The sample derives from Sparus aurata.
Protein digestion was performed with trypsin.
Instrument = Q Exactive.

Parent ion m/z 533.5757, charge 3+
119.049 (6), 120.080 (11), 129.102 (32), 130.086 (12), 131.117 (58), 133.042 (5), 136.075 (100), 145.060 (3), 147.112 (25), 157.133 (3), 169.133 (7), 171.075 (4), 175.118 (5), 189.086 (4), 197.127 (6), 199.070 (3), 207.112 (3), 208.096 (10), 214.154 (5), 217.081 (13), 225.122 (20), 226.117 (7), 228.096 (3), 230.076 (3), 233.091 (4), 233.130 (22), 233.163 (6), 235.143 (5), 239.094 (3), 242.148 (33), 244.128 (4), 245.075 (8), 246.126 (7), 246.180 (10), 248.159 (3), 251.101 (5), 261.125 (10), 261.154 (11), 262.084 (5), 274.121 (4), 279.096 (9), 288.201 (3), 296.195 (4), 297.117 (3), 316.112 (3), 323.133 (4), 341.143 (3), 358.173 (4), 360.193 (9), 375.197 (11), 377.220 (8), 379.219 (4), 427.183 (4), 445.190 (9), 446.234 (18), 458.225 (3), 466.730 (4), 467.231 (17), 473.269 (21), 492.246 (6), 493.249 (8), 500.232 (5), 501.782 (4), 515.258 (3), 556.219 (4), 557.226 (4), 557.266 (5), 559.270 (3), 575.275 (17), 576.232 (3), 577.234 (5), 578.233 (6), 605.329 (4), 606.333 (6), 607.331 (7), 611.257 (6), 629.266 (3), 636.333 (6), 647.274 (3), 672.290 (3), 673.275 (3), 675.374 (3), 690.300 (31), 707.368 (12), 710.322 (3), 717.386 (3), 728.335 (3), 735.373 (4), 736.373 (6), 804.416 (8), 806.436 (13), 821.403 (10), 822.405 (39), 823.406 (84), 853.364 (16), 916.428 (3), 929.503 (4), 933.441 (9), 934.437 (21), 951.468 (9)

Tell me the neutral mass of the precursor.
The neutral mass is 1597.705 Da, from (m/z − 1.00728) × 3.

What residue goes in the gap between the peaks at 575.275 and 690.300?
Peak-to-peak difference 115.025; matches aspartate (D), residue mass 115.027.

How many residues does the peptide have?
15 residues.

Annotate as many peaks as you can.
y1+ +K = 147.112, y2+ +N = 261.154, y3+ +N = 375.197, y4+ +A = 446.234, y5+ +E = 575.275, y6+ +D = 690.300, y7+ +Y = 853.364, y7++ = 427.183, b2+ +GS = 145.060, b7+ = 647.274, y1-H2O+ = 129.102, y1-NH3+ = 130.086, y2-NH3+ = 244.128, y3-NH3+ = 358.173, y5-H2O+ = 557.266, y6-H2O+ = 672.290, y6-NH3+ = 673.275, b3-H2O+ = 228.096, b7-H2O+ = 629.266, b8-H2O+ = 728.335, int. IAG = 242.148, int. DEA = 316.112, imm(C(cam)) = 133.042, imm(Y) = 136.075

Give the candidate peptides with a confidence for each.
GSTC[+57.0215]IAGVYDEANNK [confident, 99%]
Looks chimeric with: M[+15.9949]LVAYPQTK, charge 2, m/z 533.78; its peaks: y2+ = 248.159, b2+ = 261.125, b3+ = 360.193, y4+ = 473.269, y5+ = 636.333, y6+ = 707.368, y7+ = 806.436